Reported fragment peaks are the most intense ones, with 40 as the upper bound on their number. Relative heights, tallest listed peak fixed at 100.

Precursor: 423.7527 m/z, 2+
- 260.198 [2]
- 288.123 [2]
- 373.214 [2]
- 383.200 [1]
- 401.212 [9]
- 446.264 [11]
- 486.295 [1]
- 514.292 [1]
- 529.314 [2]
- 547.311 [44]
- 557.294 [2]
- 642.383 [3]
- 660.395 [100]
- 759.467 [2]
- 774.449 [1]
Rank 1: SVITGELK 99%
Modifications: none
Calculated monoisotopic mass: 845.4858 Da
Mass error: +5.9 ppm
Share of listed intensity explained: 90%
Protein match: superoxide dismutase (L914_01718, W2JQN7)
Position in protein: 30-37
Organism: Phytophthora nicotianae
Stretches of unproven order: G5-E6, L7-K8
Peak annotations: y2+ at 260.198, int(TGE) at 288.123, y4+ at 446.264, y5+ at 547.311, y6-H2O+ at 642.383, y6+ at 660.395, y7+ at 759.467

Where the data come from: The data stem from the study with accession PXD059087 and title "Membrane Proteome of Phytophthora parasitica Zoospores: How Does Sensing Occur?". Sample: Phytophthora nicotianae. Conditions of this sample: material: zoospore flagella membrane fraction; time: zoospore stage; medium: V8 liquid medium, then 2% water agar for 7 days, zoospores released in water; extract: membrane-enriched (Mem-PER), SDS-PAGE gel band in-gel tryptic digest. Proteolytic enzyme: trypsin. Instrument used: timsTOF Pro.